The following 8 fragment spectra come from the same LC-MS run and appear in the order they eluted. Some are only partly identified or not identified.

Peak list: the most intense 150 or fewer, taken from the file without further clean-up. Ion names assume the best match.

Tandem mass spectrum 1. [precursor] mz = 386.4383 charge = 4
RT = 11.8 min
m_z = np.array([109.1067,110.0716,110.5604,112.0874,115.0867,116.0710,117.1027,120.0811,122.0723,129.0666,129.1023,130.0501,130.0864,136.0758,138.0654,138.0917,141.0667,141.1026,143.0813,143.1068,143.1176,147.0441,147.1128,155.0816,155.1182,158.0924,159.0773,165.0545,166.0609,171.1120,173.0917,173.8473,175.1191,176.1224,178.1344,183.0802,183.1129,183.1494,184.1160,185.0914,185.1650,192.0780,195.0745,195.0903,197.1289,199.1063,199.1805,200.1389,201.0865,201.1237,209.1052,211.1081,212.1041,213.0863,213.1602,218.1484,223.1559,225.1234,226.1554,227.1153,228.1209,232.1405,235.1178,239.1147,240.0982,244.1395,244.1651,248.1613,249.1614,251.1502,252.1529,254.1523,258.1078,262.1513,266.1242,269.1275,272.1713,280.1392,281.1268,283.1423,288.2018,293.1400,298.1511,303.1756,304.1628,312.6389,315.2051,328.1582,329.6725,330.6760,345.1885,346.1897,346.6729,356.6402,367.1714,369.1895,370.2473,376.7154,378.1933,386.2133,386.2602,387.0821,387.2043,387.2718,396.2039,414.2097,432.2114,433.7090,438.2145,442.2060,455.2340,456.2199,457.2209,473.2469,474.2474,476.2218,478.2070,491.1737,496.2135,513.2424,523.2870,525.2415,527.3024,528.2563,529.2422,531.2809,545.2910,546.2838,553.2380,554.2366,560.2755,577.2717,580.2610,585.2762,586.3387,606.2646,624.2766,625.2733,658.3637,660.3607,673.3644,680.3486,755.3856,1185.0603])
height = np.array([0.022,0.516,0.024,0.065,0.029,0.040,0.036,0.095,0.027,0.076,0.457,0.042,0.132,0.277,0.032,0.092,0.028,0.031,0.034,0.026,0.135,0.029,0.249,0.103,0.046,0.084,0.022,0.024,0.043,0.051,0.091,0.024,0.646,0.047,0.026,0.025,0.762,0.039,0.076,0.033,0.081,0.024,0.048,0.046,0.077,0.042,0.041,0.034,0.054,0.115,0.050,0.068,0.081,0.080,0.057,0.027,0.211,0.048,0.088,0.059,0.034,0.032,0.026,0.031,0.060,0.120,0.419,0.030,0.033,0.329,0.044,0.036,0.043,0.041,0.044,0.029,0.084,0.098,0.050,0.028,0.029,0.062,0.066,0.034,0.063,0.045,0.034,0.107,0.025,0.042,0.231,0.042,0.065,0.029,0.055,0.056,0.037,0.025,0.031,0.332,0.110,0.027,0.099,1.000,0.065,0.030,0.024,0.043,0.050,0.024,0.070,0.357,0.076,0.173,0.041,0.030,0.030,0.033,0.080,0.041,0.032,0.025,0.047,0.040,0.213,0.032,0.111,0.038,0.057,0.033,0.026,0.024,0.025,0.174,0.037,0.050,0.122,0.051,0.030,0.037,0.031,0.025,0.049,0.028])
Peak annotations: no assignments
Top hit: no confident match

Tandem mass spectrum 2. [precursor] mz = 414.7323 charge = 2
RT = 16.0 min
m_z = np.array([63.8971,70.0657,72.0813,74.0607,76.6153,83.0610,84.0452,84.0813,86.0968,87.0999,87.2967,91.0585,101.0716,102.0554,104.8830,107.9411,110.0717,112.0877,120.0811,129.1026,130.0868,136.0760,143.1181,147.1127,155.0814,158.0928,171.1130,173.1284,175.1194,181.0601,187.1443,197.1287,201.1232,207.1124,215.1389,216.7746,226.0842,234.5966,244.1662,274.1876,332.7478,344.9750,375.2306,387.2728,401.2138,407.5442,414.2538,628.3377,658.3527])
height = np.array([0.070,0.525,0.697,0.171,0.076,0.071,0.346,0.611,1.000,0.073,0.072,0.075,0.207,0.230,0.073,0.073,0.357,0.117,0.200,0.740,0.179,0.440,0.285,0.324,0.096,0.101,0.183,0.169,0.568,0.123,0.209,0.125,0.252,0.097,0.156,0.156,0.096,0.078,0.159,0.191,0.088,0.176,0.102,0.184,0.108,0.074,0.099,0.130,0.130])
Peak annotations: no assignments
Top hit: none found

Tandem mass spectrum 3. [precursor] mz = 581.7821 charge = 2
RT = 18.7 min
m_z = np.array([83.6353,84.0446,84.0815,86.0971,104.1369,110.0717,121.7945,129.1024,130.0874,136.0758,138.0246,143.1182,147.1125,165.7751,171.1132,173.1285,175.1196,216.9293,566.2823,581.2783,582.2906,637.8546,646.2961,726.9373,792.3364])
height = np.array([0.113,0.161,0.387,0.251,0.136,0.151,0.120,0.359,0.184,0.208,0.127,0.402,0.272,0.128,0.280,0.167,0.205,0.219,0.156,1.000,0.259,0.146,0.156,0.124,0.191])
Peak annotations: no assignments
Top hit: none found

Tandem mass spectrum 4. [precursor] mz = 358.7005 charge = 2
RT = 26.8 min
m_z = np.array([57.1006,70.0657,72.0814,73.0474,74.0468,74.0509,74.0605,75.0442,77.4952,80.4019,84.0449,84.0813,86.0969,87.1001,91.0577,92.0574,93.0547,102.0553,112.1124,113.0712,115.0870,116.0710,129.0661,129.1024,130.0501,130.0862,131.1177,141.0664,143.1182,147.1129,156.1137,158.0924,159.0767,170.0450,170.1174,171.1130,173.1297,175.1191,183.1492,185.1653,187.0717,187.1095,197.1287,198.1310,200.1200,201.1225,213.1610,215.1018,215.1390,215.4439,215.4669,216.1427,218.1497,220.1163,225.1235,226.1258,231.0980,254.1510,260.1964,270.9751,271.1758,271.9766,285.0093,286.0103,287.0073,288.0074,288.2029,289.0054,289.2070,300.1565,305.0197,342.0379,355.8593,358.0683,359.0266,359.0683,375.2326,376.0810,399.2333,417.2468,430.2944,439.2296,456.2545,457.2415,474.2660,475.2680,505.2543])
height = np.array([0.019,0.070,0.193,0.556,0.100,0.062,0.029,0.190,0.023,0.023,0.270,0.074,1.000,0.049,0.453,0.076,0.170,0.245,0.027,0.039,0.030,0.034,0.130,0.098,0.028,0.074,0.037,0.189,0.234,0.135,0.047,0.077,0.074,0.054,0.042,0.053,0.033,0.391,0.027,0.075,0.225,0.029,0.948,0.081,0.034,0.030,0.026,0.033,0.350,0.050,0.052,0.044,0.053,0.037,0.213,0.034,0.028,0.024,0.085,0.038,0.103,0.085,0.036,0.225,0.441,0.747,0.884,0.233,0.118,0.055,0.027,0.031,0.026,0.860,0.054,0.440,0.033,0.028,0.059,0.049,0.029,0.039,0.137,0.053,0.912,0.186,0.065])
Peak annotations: no assignments
Top hit: none found

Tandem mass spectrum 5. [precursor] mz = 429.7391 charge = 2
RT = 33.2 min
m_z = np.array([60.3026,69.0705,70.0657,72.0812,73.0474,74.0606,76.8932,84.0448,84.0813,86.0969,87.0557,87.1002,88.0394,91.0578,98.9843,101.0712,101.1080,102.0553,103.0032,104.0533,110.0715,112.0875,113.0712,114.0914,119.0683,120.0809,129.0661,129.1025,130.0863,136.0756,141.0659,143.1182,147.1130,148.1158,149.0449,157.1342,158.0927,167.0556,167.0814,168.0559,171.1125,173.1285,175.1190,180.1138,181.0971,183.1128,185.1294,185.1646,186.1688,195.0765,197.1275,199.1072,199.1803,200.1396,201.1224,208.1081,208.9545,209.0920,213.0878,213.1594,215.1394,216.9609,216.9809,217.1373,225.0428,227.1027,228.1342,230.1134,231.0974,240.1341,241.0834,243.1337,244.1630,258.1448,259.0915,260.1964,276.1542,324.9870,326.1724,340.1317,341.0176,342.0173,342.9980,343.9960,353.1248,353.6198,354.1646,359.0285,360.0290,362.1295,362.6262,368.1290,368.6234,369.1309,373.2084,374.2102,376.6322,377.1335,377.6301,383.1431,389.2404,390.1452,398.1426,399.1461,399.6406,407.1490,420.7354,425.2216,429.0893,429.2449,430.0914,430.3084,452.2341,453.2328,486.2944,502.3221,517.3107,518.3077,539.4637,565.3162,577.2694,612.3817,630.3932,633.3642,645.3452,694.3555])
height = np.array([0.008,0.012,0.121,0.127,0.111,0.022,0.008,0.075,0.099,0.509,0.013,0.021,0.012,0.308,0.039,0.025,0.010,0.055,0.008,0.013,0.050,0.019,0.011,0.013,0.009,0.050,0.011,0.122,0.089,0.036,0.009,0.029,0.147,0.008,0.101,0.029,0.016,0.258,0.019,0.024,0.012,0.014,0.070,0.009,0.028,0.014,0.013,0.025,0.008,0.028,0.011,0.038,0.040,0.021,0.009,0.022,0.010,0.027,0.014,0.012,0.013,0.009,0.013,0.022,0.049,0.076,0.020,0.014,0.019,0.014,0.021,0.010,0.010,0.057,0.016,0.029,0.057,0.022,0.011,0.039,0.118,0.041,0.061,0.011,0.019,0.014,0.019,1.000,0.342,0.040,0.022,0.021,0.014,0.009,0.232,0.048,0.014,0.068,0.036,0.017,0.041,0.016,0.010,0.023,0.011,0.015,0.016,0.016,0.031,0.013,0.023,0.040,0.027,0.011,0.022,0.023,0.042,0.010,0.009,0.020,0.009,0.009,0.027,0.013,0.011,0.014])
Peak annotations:
147.11,y1 +K
276.15,y2 +E
389.24,y3 +L
502.32,y4 +I
633.36,y5 +M
129.10,y1-H2O
130.09,y1-NH3
258.14,y2-H2O
208.11,b2-H2O
209.09,b2-NH3
340.13,b3-NH3
452.23,b4-H2O
565.32,b5-H2O
694.36,b6-H2O
101.07,a1
420.74,p-H2O(2+)
70.07,Imm-P
84.04,Imm-E-H2O
84.08,Imm-K-NH3
86.10,Imm-L/I
101.11,Imm-K
102.06,Imm-E
104.05,Imm-M
87.10,Imm-L/I iso1
148.12,y1 iso1
453.23,b4-H2O iso1
Top hit: QPMILEK (highly likely, 90%)

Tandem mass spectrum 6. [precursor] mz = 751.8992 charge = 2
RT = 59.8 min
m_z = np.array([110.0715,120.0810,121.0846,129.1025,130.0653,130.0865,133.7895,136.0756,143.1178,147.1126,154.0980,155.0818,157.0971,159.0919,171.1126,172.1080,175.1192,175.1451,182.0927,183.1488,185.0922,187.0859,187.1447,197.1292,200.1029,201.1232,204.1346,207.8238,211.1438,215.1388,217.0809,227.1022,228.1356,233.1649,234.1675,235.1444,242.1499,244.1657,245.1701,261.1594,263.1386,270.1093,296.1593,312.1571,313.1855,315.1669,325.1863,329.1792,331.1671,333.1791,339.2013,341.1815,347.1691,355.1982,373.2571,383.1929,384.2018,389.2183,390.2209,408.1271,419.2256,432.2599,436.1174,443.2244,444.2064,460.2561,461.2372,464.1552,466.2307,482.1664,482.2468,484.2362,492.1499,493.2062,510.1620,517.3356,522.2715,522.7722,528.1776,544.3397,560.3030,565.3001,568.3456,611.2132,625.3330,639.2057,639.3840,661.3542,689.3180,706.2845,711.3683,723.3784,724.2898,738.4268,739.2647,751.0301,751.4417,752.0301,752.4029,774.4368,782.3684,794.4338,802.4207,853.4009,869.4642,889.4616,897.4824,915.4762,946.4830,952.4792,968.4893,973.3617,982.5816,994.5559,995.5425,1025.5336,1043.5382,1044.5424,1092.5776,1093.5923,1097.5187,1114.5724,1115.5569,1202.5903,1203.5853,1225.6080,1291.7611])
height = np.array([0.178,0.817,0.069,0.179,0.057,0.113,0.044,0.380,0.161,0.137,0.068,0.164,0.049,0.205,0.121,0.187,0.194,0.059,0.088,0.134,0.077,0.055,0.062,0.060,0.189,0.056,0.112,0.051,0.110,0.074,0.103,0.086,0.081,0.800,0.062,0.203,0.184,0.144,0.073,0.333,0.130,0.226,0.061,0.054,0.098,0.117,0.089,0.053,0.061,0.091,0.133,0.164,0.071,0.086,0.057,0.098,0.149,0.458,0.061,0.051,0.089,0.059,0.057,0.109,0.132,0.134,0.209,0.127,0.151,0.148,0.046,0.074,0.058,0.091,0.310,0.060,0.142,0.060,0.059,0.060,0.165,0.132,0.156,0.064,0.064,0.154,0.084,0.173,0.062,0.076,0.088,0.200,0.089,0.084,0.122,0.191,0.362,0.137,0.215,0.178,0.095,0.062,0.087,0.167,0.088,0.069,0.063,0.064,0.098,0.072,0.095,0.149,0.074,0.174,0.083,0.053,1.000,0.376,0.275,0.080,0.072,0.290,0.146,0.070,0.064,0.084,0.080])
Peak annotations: no assignments
Top hit: no confident match

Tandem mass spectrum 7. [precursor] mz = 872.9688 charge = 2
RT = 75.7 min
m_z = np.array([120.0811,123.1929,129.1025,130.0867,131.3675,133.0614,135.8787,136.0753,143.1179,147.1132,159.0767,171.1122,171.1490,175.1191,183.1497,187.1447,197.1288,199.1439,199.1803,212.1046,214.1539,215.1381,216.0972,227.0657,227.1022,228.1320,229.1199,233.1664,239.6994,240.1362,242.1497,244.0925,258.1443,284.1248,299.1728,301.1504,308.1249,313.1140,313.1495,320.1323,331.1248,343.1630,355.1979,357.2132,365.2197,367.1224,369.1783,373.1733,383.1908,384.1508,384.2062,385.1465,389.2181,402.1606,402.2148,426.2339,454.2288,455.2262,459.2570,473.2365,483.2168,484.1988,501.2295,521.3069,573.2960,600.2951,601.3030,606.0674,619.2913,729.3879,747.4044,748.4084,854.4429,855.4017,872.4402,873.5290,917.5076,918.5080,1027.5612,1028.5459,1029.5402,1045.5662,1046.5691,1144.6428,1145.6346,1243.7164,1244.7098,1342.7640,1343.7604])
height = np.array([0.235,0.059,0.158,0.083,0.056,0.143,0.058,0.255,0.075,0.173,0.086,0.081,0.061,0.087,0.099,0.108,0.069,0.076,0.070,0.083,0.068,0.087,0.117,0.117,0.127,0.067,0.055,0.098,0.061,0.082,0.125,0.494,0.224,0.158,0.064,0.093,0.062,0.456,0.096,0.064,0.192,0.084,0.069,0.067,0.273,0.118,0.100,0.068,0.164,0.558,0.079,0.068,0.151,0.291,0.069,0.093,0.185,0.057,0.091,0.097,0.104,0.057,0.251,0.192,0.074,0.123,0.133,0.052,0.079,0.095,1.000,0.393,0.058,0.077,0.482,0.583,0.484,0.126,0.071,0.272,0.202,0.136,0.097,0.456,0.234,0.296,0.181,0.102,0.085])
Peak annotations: no assignments
Top hit: no confident match

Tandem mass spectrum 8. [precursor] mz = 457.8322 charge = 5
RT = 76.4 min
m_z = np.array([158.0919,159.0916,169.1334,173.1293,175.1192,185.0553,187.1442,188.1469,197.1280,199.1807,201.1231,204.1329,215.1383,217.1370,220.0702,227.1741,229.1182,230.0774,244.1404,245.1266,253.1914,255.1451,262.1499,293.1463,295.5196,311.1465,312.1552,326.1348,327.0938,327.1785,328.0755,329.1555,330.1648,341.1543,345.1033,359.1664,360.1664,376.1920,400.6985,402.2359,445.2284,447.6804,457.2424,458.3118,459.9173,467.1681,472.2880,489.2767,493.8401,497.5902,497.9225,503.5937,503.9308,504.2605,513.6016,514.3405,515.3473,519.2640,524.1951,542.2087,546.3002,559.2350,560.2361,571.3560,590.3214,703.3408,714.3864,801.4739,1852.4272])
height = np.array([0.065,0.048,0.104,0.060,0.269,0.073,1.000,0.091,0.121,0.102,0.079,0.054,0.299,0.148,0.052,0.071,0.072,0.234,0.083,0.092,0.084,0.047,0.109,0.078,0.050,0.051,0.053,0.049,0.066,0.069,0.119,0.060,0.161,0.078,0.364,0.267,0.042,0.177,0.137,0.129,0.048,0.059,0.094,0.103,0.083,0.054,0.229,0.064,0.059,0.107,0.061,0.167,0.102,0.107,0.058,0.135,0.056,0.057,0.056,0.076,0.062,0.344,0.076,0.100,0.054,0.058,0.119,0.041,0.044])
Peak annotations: no assignments
Top hit: unassigned

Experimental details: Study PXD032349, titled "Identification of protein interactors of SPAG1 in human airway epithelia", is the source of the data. The biological material was derived from Homo sapiens. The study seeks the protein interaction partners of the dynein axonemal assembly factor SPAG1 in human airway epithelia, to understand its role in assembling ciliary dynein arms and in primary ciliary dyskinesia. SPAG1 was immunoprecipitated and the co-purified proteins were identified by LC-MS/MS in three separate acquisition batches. Protein digestion was performed with trypsin. Spectra were acquired by HCD fragmentation; the instrument was Q Exactive HF.